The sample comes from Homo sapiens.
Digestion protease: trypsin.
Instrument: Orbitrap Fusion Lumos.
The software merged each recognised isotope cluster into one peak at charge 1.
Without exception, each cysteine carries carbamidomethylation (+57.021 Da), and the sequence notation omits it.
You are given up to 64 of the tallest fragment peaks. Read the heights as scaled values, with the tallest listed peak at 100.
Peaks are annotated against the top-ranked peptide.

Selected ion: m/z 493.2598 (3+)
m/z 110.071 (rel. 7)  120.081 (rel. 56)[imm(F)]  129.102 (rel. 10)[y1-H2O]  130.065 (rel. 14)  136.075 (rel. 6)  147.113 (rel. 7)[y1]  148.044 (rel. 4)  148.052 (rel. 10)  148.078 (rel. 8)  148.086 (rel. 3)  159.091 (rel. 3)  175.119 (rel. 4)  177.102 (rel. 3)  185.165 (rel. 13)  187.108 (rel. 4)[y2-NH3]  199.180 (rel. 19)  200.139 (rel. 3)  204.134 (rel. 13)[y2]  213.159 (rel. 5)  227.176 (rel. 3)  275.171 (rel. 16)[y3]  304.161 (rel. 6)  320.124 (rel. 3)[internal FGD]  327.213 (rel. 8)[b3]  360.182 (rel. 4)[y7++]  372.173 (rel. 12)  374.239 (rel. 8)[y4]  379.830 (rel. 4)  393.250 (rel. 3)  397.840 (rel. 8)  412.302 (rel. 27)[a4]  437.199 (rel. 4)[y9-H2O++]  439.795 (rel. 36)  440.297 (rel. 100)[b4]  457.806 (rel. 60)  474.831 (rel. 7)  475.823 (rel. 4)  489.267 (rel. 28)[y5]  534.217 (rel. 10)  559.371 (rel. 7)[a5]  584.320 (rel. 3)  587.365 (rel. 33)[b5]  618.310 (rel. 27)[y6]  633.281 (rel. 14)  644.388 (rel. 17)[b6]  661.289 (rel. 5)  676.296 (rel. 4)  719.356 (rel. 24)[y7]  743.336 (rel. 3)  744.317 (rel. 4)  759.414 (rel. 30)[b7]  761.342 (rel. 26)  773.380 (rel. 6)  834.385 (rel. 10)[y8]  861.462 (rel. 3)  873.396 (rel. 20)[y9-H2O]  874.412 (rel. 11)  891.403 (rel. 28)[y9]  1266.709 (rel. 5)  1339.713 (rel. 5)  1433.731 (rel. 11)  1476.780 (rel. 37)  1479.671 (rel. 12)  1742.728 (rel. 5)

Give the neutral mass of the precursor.
1476.758 Da [(m/z − 1.00728) × 3].

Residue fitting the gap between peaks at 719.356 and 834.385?
The residue mass of aspartate (D) is 115.027, which matches the gap of 115.029.

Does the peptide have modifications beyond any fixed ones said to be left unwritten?
No modification to report.

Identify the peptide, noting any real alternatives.
1. RLGIFGDTEDVAGK (99%)